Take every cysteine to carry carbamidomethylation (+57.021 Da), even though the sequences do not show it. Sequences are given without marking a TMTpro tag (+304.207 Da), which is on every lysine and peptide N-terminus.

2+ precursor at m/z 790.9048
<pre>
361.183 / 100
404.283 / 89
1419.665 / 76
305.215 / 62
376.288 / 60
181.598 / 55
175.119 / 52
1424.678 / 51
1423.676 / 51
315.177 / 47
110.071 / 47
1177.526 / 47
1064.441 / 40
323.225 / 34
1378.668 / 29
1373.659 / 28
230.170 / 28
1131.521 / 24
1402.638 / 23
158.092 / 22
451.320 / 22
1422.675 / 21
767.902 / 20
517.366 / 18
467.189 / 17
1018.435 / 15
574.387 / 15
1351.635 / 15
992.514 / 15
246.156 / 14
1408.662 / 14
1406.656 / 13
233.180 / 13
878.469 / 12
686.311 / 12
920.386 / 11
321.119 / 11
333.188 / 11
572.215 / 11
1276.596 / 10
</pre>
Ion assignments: y1 +R at 175.119; y2 +A at 246.156; y3 +S[+27.9949] at 361.183; y8 at 920.386; y10 +GS at 1064.441; y11 +I at 1177.526; b1 +V at 404.283; b2 +I at 517.366; b3 +G at 574.387; b6 +SGC at 878.469; b7 +N at 992.514; y1-NH3 at 158.092; y6-NH3 at 686.311; a1 at 376.288; tag ion at 305.215
Suggested sequence: VIGSGCNLDS[+27.9949]AR
Posterior probability: 90%
PTMs: formylation on S10 | Formula: C58[13C]7H110N18[15N]2O23S | Monoisotopic mass: 1579.7949 Da | Precursor mass error: +0.1 ppm | Backbone bonds with an ion: 9 of 11 | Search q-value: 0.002 | Measured neutral mass: 1579.795 Da | Residues the ladder does not order: G5-C6, L8-D9

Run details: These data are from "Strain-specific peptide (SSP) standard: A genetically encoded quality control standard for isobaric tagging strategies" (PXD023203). Source species: Mus musculus. Digestion: trypsin. Acquisition: HCD on Orbitrap Eclipse.